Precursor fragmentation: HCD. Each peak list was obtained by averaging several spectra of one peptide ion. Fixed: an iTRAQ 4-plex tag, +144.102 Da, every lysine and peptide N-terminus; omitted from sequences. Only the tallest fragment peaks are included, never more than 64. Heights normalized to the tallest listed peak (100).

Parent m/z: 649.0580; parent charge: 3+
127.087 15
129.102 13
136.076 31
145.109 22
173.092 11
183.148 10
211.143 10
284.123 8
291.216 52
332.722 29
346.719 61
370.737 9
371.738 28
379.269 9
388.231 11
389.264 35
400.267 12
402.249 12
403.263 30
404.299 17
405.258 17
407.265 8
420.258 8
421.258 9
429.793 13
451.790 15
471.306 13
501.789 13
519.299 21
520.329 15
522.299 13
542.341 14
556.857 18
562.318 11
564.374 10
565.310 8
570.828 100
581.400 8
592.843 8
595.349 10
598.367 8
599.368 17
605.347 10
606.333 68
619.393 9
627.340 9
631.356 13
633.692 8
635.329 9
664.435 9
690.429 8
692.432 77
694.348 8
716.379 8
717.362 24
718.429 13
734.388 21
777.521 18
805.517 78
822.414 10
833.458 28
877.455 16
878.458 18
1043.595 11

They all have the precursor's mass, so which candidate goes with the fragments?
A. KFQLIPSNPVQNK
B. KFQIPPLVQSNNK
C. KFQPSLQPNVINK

Which one? B, KFQIPPLVQSNNK. The b and y ion matches total 8 for A, 16 for B and 5 for C.

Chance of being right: 0.99
Peak identities: 145.109 is tag ion, 183.148 is internal IP-CO, 211.143 is internal IP, 291.216 is y(1), 346.719 is b(3)^2+, 388.231 is y(2)-NH3, 403.263 is b(4)^2+, 405.258 is y(2), 407.265 is internal PPLV, 451.790 is b(5)^2+, 519.299 is y(3), 522.299 is y(8)^2+, 556.857 is b(7)^2+, 562.318 is y(9)-NH3^2+, 564.374 is b(2), 570.828 is y(9)^2+, 606.333 is y(4), 664.435 is a(3), 692.432 is b(3), 716.379 is y(5)-H2O, 717.362 is y(5)-NH3, 734.388 is y(5), 777.521 is a(4), 805.517 is b(4), 833.458 is y(6), 1043.595 is y(8)